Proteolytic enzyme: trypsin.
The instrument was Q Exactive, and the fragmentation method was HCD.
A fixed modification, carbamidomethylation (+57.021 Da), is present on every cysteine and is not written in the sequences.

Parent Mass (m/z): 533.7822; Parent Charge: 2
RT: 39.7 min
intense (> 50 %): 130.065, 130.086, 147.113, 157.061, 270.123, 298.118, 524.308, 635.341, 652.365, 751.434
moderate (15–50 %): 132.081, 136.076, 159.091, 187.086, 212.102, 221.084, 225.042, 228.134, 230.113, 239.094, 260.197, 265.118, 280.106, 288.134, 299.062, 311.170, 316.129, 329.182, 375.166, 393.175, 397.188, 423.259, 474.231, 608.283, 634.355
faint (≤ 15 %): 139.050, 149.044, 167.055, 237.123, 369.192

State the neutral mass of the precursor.
1065.550 Da, from (m/z − 1.00728) × 2.

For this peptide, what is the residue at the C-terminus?
Lysine, i.e. K.

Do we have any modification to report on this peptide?
The answer is no.

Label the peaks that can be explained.
130.086 is y1-NH3; 136.076 is immonium Y; 147.113 is y1; 159.091 is immonium W; 212.102 is int QT-H2O; 228.134 is int VQ; 230.113 is int QT; 237.123 is int TY-CO; 260.197 is y2; 265.118 is int TY; 288.134 is a2; 298.118 is b2-H2O; 311.170 is int VQT-H2O; 316.129 is b2; 329.182 is int VQT; 375.166 is int QTY-H2O; 393.175 is int QTY; 397.188 is b3-H2O; 423.259 is y3; 524.308 is y4; 634.355 is y5-H2O; 635.341 is y5-NH3; 652.365 is y5; 751.434 is y6

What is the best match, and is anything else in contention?
#1 EWVQTYIK	0.99

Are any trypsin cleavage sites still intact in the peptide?
None were missed.

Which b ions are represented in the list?
b2.